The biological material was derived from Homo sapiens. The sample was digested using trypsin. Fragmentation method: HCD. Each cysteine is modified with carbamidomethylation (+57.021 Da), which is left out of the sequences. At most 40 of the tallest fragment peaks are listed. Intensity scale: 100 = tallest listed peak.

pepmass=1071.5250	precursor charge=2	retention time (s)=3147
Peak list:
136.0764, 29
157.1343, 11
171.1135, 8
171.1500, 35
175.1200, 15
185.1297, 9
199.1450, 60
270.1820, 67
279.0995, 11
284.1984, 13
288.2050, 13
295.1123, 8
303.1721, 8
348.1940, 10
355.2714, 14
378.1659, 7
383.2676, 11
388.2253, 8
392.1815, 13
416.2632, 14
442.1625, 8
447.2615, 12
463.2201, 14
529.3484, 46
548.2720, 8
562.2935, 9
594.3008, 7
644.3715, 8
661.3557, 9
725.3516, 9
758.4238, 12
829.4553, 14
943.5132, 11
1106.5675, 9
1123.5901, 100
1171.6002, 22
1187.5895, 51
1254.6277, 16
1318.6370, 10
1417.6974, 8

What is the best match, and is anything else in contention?
VVALYDYMPM(ox)NANDLQLR - strong

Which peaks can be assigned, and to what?
1123.59 -> y10-64 | 270.18 -> b3 | 199.15 -> b2 | 1187.59 -> y10 | 529.35 -> y4 | 171.15 -> a2 | 136.08 -> imm(Y) | 1254.63 -> y11-64 | 175.12 -> y1 | 355.27 -> a4 | 463.22 -> ALYD internal | 829.46 -> y7 | 416.26 -> y3 | 392.18 -> LYD internal | 288.21 -> y2 | 284.20 -> VAL internal | 447.26 -> VALY internal | 758.42 -> y6 | 943.51 -> y8 | 157.13 -> AL-28 internal | 279.10 -> YD internal | 383.27 -> b4 | 1318.64 -> y11 | 348.19 -> ALY internal | 185.13 -> AL internal | 661.36 -> b6 | 442.16 -> YDY internal | 1417.70 -> y12-64 | 295.11 -> YM internal | 644.37 -> y5 | 171.11 -> VA internal | 594.30 -> y10^2

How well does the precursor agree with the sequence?
Calculation gives m/z 1071.5216, hence an error of +3.2 ppm.

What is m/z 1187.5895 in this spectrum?
m/z 1187.5895 is due to y10, that is, the last 10 residues (PMNANDLQLR), charge 1+.